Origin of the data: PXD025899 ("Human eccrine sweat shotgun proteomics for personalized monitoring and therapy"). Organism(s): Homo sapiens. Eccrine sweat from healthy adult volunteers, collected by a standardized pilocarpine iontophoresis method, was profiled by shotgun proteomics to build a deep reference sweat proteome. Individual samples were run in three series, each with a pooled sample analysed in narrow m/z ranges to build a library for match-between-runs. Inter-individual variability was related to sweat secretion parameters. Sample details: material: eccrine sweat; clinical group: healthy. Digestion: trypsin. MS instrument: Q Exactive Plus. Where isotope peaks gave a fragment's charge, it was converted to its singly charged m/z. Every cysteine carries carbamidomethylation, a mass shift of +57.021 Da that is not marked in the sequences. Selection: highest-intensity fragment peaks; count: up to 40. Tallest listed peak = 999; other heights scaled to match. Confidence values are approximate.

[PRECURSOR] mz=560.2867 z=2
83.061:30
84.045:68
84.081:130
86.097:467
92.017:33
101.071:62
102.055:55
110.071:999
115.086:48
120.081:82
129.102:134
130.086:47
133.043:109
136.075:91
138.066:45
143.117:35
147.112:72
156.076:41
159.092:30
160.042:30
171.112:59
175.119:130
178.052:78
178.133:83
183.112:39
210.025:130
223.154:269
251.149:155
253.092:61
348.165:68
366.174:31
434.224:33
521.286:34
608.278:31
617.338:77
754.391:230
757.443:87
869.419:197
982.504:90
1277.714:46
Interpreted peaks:
m/z 175.119: y1
m/z 617.338: y5
m/z 754.391: y6
m/z 869.419: y7
m/z 982.504: y8
m/z 251.149: b2
m/z 366.174: b3
m/z 348.165: b3-H2O
m/z 223.154: a2
m/z 253.092: int DH
m/z 84.045: imm(Q-NH3)
m/z 86.097: imm(L/I)
m/z 101.071: imm(Q)
m/z 110.071: imm(H)
Best candidate: HLDHNQISR
How sure: secure, 99%
Mods: none | Chemical formula: C46H74N18O15 | Precursor error: +0.7 ppm | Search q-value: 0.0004 | Protein match: Fibromodulin (FMOD, Q06828) | Protein positions: 182-190 | Taxon: Homo sapiens | Observed mass: 1118.559 Da | Residues the ladder does not order: N5-S8